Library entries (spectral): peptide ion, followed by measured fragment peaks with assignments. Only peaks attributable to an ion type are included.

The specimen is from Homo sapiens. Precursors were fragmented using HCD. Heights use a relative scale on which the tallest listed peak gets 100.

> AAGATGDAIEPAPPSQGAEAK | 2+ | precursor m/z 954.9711
129.10,5 <y1-18>
130.09,4 <y1-17>
147.11,5 <y1>
200.10,6 <b3>
218.15,4 <y2>
243.14,5 <a4>
271.14,6 <b4>
274.10,5 <internal TGD>
301.15,4 <internal AGAT>
329.18,4 <y3-18>
345.14,6 <internal ATGD>
347.19,5 <y3>
354.18,4 <b5-18>
411.20,4 <b6-18>
458.23,4 <y5-17>
475.25,7 <y5>
526.22,8 <b7-18>
538.26,4 <internal PPSQGA>
544.23,9 <b7>
597.26,10 <b8-18>
603.31,4 <y6>
615.27,9 <b8>
690.34,4 <y7>
710.34,9 <b9-18>
728.36,4 <b9>
787.39,12 <y8>
866.44,8 <y9-18>
884.45,100 <y9>
1052.54,40 <y11>
1163.57,11 <y12-18>
1181.58,14 <y12>
1294.66,7 <y13>
1365.70,4 <y14>
Estimated confidence: almost certain

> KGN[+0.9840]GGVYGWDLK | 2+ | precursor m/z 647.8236
101.11,8 <a1>
129.10,100 <y1-18>
130.09,28 <y1-17>
136.08,25 <imm Y>
147.11,56 <y1>
159.09,15 <imm W>
169.10,10 <b2-17>
186.12,13 <b2>
242.19,7 <y2-18>
260.20,44 <y2>
283.14,5 <b3-18>
284.12,7 <b3-17>
301.15,34 <b3>
329.14,5 <internal N[+0.9840]GGV>
359.13,8 <internal GWD>
375.22,12 <y3>
514.26,9 <b6>
522.19,10 <internal YGWD>
561.30,6 <y4>
618.32,13 <y5>
639.31,7 <parent-17(2+)>
677.32,8 <b7>
734.35,8 <b8>
781.39,13 <y6>
994.50,24 <y9>
1035.45,21 <b10>
1109.53,9 <y10>
1166.55,16 <y11>
Estimated confidence: almost certain